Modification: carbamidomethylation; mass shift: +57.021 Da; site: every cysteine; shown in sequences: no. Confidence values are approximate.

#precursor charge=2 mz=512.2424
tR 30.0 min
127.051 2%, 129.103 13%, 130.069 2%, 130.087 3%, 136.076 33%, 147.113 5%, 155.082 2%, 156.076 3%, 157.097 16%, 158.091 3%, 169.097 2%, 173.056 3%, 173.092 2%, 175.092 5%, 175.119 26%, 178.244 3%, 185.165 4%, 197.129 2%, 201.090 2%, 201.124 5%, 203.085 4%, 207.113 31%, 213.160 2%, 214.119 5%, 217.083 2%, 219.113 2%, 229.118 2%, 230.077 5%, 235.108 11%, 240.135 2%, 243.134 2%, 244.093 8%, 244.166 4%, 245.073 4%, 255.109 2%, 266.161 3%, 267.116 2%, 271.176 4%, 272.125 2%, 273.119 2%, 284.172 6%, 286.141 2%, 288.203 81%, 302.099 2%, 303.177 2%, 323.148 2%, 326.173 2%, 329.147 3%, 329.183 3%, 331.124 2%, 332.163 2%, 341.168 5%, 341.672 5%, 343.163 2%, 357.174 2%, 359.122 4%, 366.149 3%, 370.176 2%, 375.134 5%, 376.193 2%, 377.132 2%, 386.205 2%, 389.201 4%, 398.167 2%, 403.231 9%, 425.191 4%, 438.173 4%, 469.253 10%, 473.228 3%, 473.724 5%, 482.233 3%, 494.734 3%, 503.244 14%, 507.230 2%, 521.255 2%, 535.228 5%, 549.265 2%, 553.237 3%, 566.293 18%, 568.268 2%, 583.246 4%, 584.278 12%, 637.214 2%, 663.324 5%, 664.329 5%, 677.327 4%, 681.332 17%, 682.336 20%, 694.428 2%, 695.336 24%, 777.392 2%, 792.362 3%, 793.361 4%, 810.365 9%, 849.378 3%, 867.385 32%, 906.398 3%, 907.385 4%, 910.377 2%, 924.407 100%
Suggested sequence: VGGDEYDIR [confident]
Theoretical neutral mass: 1022.4669 Da
Precursor error: +3.3 ppm
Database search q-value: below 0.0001
Neutral mass: 1022.470 Da
Stretches of unproven order: none
Interpreted peaks: 129.103 is a2, 136.076 is immonium Y, 157.097 is b2, 158.091 is y1-NH3, 173.056 is int(GD), 175.119 is y1, 201.124 is int(DI-CO), 214.119 is b3, 229.118 is int(DI), 230.077 is int(GGD), 271.176 is y2-NH3, 288.203 is y2, 302.099 is int(GDE), 329.147 is b4, 359.122 is int(GGDE), 386.205 is y3-NH3, 403.231 is y3, 425.191 is y7-H2O 2+, 549.265 is y4-NH3, 566.293 is y4, 677.327 is y5-H2O, 695.336 is y5, 810.365 is y6, 867.385 is y7, 906.398 is y8-H2O, 907.385 is y8-NH3, 924.407 is y8

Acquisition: Biological source: Moorella thermoacetica ATCC 39073. Recorded for this sample: strain: ATCC 39073. Protease: trypsin. MS/MS on Orbitrap Fusion Lumos, fragmentation by HCD.